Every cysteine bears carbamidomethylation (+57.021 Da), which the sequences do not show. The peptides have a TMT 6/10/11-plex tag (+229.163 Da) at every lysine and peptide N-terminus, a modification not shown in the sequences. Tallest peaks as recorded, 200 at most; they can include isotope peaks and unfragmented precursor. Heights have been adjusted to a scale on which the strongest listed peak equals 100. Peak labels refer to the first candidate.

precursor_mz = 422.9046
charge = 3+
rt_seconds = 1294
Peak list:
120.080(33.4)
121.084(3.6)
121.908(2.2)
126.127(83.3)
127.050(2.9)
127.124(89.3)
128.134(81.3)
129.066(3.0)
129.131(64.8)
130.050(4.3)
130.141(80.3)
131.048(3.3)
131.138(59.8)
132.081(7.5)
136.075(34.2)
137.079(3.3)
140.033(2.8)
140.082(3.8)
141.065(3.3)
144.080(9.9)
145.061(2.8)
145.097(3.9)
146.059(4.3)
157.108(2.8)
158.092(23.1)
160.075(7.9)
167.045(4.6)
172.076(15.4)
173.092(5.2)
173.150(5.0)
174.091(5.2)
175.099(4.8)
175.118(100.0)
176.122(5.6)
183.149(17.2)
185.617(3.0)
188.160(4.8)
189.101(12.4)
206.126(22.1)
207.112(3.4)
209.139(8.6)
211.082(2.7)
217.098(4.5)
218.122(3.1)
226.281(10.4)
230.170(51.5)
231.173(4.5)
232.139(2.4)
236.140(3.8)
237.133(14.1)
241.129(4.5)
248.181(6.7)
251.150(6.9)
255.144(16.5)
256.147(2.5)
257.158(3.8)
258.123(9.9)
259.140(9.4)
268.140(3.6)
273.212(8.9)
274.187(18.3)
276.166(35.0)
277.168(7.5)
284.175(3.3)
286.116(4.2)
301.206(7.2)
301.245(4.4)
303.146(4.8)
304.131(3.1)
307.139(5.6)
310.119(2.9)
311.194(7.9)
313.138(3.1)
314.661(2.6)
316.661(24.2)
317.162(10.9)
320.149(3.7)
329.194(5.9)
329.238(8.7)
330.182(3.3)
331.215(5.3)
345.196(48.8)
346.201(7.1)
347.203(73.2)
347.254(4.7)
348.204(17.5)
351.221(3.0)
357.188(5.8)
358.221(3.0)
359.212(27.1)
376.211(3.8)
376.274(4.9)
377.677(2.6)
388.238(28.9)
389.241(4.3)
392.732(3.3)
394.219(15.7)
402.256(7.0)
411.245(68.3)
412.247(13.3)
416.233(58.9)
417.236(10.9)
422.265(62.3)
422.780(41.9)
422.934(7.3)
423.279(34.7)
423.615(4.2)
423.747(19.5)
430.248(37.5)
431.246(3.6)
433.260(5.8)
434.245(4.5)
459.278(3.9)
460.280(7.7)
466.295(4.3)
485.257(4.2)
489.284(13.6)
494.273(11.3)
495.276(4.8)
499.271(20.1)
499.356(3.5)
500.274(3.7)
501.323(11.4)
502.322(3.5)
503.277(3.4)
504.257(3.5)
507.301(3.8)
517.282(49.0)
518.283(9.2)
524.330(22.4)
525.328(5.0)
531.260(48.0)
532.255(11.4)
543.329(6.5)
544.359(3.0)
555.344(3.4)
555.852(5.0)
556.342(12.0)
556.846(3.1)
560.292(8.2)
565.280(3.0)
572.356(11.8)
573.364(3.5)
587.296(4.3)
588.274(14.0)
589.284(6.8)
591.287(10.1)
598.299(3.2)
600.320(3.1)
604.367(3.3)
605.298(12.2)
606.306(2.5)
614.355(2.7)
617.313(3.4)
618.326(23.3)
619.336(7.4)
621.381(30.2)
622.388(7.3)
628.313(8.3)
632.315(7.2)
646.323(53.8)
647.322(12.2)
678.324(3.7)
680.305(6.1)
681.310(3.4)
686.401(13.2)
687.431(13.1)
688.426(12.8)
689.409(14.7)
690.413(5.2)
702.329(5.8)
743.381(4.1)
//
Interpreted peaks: 175.118 -> y1 +R | 274.187 -> y2 +V | 411.245 -> y3 +H | 206.126 -> y3^2+ | 524.330 -> y4 +I | 621.381 -> y5 +P | 311.194 -> y5^2+ | 359.212 -> b1 +E | 430.248 -> b2 +A | 517.282 -> b3 +S | 646.323 -> b4 +E | 743.381 -> b5 +P | 157.108 -> y1-18 | 158.092 -> y1-17 | 257.158 -> y2-17 | 394.219 -> y3-17 | 507.301 -> y4-17 | 499.271 -> b3-18 | 628.313 -> b4-18 | 331.215 -> a1 | 402.256 -> a2 | 489.284 -> a3 | 618.326 -> a4 | 348.204 -> PIH internal | 230.170 -> intact tag | 126.127 -> reporter | 127.124 -> reporter | 128.134 -> reporter | 129.131 -> reporter | 130.141 -> reporter | 131.138 -> reporter | 176.122 -> y1 M+1 | 231.173 -> intact tag M+1 | 412.247 -> y3 M+1 | 500.274 -> b3-18 M+1 | 518.283 -> b3 M+1 | 525.328 -> y4 M+1 | 622.388 -> y5 M+1 | 647.322 -> b4 M+1
Call: EASEPIHVR
Conf.: confident
Could also be: none in contention
Modified residues: only the fixed ones; Calculated monoisotopic mass: 1265.6931 Da; Mass error: -0.9 ppm; Share of listed intensity explained: 48%; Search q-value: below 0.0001; Protein's organism: Homo sapiens; Neutral mass: 1265.692 Da; Residues the ladder does not order: none

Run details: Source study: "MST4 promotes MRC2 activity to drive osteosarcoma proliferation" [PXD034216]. The origin of the sample is Homo sapiens. Sample details: strain: SaOS-2; material: osteosarcoma cells; tmt mix: MST4 overexpression and empty vector control, three replicates each. Cleavage enzyme: trypsin. The measurements used Orbitrap Fusion as the mass spectrometer and HCD for fragmentation.